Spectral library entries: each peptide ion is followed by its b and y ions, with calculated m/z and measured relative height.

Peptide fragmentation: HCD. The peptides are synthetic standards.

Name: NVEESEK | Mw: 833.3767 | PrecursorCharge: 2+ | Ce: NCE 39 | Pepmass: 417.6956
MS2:
147.113   100 = y1
214.119   5 = b2
276.155   19 = y2
363.187   55 = y3
492.230   24 = y4
621.273   31 = y5

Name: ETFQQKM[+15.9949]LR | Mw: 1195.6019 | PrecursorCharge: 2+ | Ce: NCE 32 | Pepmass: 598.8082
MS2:
175.119   35 = y1
231.098   33 = b2
288.203   25 = y2
346.200   2 = y5²⁺
378.166   7 = b3
410.229   11 = y6²⁺
435.238   39 = y3
483.763   94 = y7²⁺
506.225   8 = b4
534.287   58 = y8²⁺
563.333   72 = y4
634.283   5 = b5
691.392   100 = y5
762.378   2 = b6
819.451   58 = y6
909.413   1 = b7
966.519   36 = y7
1022.498   2 = b8
1067.567   2 = y8

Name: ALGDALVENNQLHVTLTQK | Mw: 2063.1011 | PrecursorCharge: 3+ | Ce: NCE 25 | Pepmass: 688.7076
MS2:
147.113   1 = y1
185.128   17 = b2
242.150   2 = b3
275.171   1 = y2
357.177   8 = b4
376.219   1 = y3
428.214   7 = b5
541.298   8 = b6
590.351   2 = y5
591.336   2 = y10²⁺
640.366   2 = b7
648.357   9 = y11²⁺
688.352   90 = b13²⁺
712.878   31 = y12²⁺
762.412   66 = y13²⁺
818.954   36 = y14²⁺
826.478   4 = y7
854.473   24 = y15²⁺
911.987   16 = y16²⁺
940.497   100 = y17²⁺
1424.749   2 = y12